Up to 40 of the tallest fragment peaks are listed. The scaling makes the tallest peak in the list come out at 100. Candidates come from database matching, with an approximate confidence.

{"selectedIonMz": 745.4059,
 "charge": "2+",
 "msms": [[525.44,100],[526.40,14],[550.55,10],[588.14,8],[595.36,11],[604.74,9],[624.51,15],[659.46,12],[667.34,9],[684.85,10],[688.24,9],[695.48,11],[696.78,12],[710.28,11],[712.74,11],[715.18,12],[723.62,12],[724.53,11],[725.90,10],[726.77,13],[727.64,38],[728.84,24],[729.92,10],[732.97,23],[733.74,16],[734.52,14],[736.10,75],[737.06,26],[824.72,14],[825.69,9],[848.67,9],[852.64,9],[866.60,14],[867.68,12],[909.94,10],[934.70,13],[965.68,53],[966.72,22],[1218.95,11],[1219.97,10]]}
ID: LIEYFEAVPGVPR (strong, 90%)
Modified residues: none; Formula: C71H108N16O19; Mass error: -0.3 ppm; Bonds covered: 4 of 12; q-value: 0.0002; Order not shown by the fragments: L1-F5, P9-R13
Fragment assignments: 525.44 [y5]; 526.40 [y5 isotope]; 624.51 [y6]; 695.48 [y7]; 736.10 [prec-H2O^2]; 824.72 [y8]; 825.69 [y8 isotope]; 848.67 [b7-H2O]; 866.60 [b7]; 965.68 [b8]; 966.72 [b8 isotope]

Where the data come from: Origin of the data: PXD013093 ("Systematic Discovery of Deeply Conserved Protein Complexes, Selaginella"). Derived from Selaginella moellendorffii. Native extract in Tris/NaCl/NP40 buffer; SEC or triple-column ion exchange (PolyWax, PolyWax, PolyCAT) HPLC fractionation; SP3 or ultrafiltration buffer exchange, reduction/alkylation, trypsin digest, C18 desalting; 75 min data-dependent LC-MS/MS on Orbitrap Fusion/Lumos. Recorded for this sample: run type: fraction series; material: green tissue; extract: native protein extract, size exclusion chromatography; fraction: SEC fraction 03. The peptides come from proteins digested with trypsin. Note that the instrument was Orbitrap Fusion Lumos. Fragment masses are of low resolution, good to about 0.5 m/z.